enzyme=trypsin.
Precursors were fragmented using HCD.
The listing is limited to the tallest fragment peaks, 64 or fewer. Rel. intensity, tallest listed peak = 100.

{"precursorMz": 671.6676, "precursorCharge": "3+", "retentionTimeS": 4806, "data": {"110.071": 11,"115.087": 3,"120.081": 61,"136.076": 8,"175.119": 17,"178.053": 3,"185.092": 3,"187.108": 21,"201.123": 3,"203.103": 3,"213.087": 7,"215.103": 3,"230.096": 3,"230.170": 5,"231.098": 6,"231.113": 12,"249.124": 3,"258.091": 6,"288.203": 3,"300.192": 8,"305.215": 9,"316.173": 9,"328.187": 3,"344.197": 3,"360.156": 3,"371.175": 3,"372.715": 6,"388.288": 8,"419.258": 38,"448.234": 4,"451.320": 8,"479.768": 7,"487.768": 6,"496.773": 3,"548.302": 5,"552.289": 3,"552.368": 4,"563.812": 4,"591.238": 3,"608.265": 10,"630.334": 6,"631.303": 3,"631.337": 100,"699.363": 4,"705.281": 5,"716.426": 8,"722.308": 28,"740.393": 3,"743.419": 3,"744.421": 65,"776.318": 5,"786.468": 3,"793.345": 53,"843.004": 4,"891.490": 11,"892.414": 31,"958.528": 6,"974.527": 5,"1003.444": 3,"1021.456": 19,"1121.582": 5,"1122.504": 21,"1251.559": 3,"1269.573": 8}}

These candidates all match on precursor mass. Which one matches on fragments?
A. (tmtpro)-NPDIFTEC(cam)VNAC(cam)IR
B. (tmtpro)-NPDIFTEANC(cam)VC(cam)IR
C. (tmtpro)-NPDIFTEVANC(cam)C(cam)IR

The peptide is (tmtpro)-NPDIFTEVANC(cam)C(cam)IR (C). Matched b and y ion counts: 12 for A, 12 for B and 15 for C.

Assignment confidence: almost certain
Peak assignments: 120.08 = imm F, 175.12 = y1, 185.09 = PD-CO internal, 203.10 = TE-CO internal, 213.09 = PD internal, 231.10 = TE internal, 231.11 = FT-H2O internal, 249.12 = FT internal, 288.20 = y2, 305.22 = cleaved tag, 419.26 = b1, 448.23 = y3, 591.24 = y4-NH3, 608.27 = y4, 631.34 = b3, 705.28 = y5-NH3, 716.43 = a4, 722.31 = y5, 744.42 = b4, 776.32 = y6-NH3, 793.35 = y6, 891.49 = b5, 892.41 = y7, 974.53 = b6-H2O, 1003.44 = y8-H2O, 1021.46 = y8, 1121.58 = b7, 1122.50 = y9, 1251.56 = y10-H2O, 1269.57 = y10